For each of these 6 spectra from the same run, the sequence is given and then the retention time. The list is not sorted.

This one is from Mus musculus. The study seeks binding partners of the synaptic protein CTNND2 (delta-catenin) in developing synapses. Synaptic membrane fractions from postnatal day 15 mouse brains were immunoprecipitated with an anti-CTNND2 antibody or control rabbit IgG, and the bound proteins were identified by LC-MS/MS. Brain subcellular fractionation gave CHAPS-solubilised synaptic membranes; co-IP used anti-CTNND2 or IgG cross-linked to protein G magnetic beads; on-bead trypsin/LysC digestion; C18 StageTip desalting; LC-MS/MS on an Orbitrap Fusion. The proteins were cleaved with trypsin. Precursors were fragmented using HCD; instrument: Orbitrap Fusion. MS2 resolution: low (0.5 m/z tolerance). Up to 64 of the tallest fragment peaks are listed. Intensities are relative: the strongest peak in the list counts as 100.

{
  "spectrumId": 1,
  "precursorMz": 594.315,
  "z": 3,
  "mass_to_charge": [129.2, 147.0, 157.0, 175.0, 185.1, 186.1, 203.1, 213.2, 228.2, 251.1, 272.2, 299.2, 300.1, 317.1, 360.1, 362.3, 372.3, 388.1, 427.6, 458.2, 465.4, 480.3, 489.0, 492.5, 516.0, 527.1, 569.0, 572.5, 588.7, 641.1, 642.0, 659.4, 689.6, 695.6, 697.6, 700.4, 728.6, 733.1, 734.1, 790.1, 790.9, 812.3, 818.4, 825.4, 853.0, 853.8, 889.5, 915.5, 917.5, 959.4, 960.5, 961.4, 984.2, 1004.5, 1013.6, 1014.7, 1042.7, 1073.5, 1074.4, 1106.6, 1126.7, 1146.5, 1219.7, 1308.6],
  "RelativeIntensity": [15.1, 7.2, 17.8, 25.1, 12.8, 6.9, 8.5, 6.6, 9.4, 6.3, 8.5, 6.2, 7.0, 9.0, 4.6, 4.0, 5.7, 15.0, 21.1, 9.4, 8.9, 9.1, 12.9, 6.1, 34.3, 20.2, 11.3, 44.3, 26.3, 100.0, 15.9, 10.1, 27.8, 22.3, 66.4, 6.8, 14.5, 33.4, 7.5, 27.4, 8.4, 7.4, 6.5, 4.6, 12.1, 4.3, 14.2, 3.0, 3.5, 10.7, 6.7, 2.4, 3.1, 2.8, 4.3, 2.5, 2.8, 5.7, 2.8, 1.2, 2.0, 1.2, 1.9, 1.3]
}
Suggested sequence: SDNALHLASEREVIAR
Confidence in the match: almost certain, 99%
Runners-up: nothing close
Ion assignments:
175.0 → y1
458.2 → y4
372.3 → y6^2
959.4 → y8
480.3 → y8^2
516.0 → y9^2
572.5 → y10^2
641.1 → y11^2
697.6 → y12^2
465.4 → y12^3
733.1 → y13^2
489.0 → y13^3
790.1 → y14^2
527.1 → y14^3
203.1 → b2
317.1 → b3
388.1 → b4
157.0 → y1-H2O
228.2 → y2-H2O
1013.6 → y9-NH3
185.1 → b2-H2O
299.2 → b3-H2O
300.1 → b3-NH3
360.1 → a4
960.5 → y8 M+1
1014.7 → y9-NH3 M+1
Retention time: 34.8 min

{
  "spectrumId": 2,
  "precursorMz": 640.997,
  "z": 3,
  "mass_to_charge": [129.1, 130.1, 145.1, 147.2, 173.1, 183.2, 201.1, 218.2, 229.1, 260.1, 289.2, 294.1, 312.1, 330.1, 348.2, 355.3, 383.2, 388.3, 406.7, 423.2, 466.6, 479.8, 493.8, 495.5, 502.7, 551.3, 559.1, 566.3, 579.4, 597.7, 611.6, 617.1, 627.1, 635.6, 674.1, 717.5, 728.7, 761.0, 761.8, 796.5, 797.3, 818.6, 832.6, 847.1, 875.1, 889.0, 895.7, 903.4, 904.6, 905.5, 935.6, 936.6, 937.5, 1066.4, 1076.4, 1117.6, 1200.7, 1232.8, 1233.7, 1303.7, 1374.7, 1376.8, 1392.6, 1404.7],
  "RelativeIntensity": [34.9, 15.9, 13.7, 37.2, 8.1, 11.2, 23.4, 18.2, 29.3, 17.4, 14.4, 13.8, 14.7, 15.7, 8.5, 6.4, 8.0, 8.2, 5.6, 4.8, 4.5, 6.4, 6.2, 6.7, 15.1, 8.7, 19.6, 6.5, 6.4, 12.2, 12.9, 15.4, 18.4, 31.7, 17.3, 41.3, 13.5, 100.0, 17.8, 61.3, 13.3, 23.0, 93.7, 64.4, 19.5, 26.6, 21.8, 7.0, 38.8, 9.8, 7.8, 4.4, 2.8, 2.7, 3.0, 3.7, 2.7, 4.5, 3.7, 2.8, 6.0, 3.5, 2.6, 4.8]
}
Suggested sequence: LDTASSNGYQRPGSVVAAK
Confidence in the match: almost certain, 99%
Runners-up: nothing close
Ion assignments:
147.2 → y1
218.2 → y2
289.2 → y3
145.1 → y3^2
388.3 → y4
1232.8 → y12
617.1 → y12^2
674.1 → y13^2
717.5 → y14^2
761.0 → y15^2
796.5 → y16^2
847.1 → y17^2
904.6 → y18^2
229.1 → b2
330.1 → b3
129.1 → y1-H2O
579.4 → y11-H2O^2
895.7 → y18-H2O^2
312.1 → b3-H2O
383.2 → b4-H2O
597.7 → b11^2 or y18-H2O^3
1233.7 → y12 M+1
Retention time: 26.6 min

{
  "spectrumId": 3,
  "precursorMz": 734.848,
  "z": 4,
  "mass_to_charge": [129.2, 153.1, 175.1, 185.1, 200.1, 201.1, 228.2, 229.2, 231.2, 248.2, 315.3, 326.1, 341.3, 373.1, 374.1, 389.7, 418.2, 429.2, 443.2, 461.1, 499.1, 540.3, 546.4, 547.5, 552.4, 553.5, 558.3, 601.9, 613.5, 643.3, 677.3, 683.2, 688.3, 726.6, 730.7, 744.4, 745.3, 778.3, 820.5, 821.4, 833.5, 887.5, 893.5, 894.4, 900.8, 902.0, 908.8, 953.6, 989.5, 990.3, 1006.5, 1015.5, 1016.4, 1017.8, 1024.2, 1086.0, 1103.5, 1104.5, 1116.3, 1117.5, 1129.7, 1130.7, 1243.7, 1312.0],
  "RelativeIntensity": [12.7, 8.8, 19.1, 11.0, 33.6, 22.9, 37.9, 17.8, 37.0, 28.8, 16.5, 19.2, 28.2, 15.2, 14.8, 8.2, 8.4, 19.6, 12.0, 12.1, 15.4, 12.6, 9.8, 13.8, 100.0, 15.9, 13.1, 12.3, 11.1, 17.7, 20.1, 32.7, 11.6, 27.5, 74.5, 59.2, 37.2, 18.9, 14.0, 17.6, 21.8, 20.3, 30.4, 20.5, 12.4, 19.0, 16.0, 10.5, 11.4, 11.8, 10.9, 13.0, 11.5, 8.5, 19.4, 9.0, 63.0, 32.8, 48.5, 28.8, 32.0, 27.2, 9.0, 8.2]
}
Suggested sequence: QFDSPMPSPFHGGSFTLPLDTMKNER
Confidence in the match: almost certain, 99%
Runners-up: nothing close
Ion assignments:
175.1 → y1
418.2 → y3
546.4 → y4
677.3 → y5
778.3 → y6
389.7 → y6^2
893.5 → y7
1006.5 → y8
1103.5 → y9
552.4 → y9^2
833.5 → y15^2
902.0 → y16^2
601.9 → y16^3
1024.2 → y18^2
683.2 → y18^3
1116.3 → y20^2
744.4 → y20^3
989.5 → y8-NH3
373.1 → b3-H2O
461.1 → b4-NH3
688.3 → b6-H2O
248.2 → a2
894.4 → y7 M+1
1104.5 → y9 M+1
Retention time: 78.6 min

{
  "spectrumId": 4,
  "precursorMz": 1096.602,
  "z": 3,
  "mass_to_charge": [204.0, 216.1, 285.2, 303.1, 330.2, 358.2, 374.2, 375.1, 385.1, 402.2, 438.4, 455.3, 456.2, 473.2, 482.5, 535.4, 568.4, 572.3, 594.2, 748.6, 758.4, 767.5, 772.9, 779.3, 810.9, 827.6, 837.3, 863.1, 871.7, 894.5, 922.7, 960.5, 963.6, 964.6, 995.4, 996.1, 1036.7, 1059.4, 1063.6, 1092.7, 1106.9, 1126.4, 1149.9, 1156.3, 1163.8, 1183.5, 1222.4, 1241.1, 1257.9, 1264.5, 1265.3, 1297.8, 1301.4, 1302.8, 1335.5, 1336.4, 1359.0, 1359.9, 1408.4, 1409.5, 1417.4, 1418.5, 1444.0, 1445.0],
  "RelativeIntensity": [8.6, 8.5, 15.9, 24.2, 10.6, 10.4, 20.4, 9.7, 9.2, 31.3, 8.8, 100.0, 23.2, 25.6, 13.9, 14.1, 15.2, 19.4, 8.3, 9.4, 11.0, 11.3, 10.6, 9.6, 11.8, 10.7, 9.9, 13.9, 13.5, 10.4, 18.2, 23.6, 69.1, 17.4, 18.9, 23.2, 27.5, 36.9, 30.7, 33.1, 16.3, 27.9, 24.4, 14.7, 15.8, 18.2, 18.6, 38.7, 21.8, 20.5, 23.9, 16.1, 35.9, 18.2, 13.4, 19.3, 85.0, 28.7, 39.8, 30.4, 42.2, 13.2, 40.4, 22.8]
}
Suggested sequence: STNVAVDSGGGLLKPTVASQNQSLPVAKLPPNK
Confidence in the match: almost certain, 99%
Runners-up: nothing close
Ion assignments:
358.2 → y3
455.3 → y4
568.4 → y5
767.5 → y7
963.6 → y9
482.5 → y9^2
1163.8 → y11
810.9 → y15^2
995.4 → y19^2
1059.4 → y20^2
1257.9 → y25^2
1301.4 → y26^2
1359.0 → y27^2
1408.4 → y28^2
1444.0 → y29^2
996.1 → y30^3
303.1 → b3
402.2 → b4
473.2 → b5
572.3 → b6
1417.4 → b29^2
385.1 → b4-NH3
374.2 → a4
1106.9 → b23^2 or y21-H2O^2
964.6 → y9 M+1
Retention time: 60.2 min

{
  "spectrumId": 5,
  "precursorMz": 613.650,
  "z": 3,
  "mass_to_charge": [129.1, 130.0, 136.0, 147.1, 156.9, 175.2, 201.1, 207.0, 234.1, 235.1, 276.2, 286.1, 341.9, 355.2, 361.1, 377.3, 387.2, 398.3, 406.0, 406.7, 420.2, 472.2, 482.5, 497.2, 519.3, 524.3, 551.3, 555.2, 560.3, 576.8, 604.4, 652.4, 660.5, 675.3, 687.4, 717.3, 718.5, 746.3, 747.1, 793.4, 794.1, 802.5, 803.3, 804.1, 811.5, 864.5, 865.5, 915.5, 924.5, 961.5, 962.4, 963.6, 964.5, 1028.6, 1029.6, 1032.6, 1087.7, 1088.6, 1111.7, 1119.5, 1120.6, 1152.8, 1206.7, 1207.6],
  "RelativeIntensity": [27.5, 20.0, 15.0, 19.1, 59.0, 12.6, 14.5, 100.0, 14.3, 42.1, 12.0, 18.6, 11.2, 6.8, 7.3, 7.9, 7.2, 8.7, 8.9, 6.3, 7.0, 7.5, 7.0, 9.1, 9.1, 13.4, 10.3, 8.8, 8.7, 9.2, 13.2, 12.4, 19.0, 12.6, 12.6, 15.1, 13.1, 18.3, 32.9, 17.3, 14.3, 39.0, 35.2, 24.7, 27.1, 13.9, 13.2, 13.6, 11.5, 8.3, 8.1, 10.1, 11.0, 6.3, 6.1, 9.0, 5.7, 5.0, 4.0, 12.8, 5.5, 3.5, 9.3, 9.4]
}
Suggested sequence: RLQVGQELIDYFSDR
Confidence in the match: almost certain, 99%
Runners-up: nothing close
Ion assignments:
175.2 → y1
377.3 → y3
524.3 → y4
687.4 → y5
802.5 → y6
915.5 → y7
1028.6 → y8
398.3 → b3
497.2 → b4
341.9 → b6^2
811.5 → b7
924.5 → b8
519.3 → b9^2
1152.8 → b10
576.8 → b10^2
129.1 → a1
136.0 → imm(Y)
Retention time: 77.3 min

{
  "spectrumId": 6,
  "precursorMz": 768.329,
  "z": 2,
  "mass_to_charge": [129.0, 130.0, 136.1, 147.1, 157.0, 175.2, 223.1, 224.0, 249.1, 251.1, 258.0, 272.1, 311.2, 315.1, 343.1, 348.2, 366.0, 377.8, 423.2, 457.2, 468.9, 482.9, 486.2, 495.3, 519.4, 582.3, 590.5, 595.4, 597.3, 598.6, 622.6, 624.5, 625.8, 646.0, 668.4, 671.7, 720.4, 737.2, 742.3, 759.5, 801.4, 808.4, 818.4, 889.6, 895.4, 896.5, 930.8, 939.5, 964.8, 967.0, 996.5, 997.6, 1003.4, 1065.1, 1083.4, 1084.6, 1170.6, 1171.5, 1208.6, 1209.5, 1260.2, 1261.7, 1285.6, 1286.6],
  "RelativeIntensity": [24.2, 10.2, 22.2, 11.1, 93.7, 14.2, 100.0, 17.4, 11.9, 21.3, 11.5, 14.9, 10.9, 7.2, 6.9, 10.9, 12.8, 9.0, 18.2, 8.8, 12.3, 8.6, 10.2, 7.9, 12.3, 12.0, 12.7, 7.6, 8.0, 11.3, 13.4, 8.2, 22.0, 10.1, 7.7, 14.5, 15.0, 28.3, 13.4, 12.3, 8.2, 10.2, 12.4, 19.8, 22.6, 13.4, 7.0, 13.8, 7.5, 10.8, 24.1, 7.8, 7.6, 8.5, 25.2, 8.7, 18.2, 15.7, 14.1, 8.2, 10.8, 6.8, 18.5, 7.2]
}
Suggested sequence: SYDSSTSANEAFEK
Confidence in the match: almost certain, 99%
Runners-up: nothing close
Ion assignments:
147.1 → y1
423.2 → y3
808.4 → y7
996.5 → y9
1083.4 → y10
1170.6 → y11
1285.6 → y12
251.1 → b2
366.0 → b3
348.2 → b3-H2O
223.1 → a2
895.4 → y8 or b9-H2O
759.5 → precursor-H2O^2
136.1 → imm(Y)
997.6 → y9 M+1
1084.6 → y10 M+1
1171.5 → y11 M+1
1286.6 → y12 M+1
Retention time: 28.7 min